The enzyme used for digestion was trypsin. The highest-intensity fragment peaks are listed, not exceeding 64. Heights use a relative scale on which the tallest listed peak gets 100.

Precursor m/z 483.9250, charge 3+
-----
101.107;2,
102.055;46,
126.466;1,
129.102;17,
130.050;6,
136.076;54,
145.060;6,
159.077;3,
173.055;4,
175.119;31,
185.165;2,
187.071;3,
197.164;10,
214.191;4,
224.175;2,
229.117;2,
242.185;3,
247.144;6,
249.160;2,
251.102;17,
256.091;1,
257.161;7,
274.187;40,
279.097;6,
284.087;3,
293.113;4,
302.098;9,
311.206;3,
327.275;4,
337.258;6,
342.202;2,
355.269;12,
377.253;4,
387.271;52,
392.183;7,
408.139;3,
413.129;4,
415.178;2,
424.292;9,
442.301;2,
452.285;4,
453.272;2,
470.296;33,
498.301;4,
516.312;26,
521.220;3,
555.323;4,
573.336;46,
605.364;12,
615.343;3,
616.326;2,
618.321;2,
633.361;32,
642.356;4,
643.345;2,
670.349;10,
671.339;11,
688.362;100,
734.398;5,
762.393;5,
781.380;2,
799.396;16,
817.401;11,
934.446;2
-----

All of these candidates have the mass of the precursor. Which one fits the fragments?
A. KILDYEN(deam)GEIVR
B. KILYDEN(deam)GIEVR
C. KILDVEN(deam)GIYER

A = KILDYEN(deam)GEIVR.

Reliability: 99%
Fragment ions:
ion	m/z
a1	101.107
imm(E)	102.055
imm(Y)	136.076
internal N(deam)G-CO	145.060
internal GE-CO	159.077
internal N(deam)G	173.055
y1	175.119
internal GE	187.071
a2	214.191
b2-H2O	224.175
internal LD	229.117
b2	242.185
internal DY-CO	251.102
y2-NH3	257.161
y2	274.187
internal DY	279.097
internal EN(deam)G-H2O	284.087
internal YE	293.113
internal EN(deam)G	302.098
a3	327.275
b3-H2O	337.258
internal ILD	342.202
b3	355.269
y3	387.271
internal LDY	392.183
internal DYE	408.139
a4	442.301
b4-H2O	452.285
b4-NH3	453.272
b4	470.296
y4-H2O	498.301
y4	516.312
internal LDYE	521.220
y5-H2O	555.323
y5	573.336
a5	605.364
b5-H2O	615.343
b5-NH3	616.326
b5	633.361
y6-H2O	670.349
y6-NH3	671.339
y6	688.362
b6	762.393
y7-H2O	799.396
y7	817.401
b8	934.446